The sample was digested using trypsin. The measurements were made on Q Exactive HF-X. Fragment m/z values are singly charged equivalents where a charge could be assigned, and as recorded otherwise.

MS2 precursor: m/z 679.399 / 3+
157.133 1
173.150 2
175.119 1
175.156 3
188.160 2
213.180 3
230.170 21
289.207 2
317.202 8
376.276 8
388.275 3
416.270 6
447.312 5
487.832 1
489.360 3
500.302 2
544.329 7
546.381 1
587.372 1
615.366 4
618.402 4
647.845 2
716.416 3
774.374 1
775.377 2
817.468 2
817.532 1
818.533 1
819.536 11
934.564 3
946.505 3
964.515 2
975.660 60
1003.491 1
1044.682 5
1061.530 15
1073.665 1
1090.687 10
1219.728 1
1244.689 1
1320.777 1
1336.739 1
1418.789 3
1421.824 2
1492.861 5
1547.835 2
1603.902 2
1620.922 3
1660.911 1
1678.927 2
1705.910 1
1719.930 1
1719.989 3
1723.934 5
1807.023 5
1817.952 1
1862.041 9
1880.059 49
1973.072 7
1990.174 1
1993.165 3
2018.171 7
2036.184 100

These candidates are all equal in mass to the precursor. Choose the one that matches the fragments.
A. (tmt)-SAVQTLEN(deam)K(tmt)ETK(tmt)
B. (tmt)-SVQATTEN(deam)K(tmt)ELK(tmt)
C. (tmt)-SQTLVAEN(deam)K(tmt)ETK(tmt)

(tmt)-SVQATTEN(deam)K(tmt)ELK(tmt), listed as B. The matched b and y ions number 8 for A, 22 for B and 4 for C.

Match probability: 0.99
Matched peaks: tag ion (230.170); a1 (289.207); b1 (317.202); y1 (376.276); a2 (388.275); b2 (416.270); y2 (489.360); b3 (544.329); a4 (587.372); b4 (615.366); y3 (618.402); b5 (716.416); b6 (817.468); b7 (946.505); y4 (975.660); b8 (1061.530); y5-NH3 (1073.665); y5 (1090.687); y6 (1219.728); y7 (1320.777); b9 (1418.789); y8 (1421.824); y9 (1492.861); b10 (1547.835); y10-NH3 (1603.902); y10 (1620.922); b11 (1660.911); y11 (1719.989); parent (2036.184)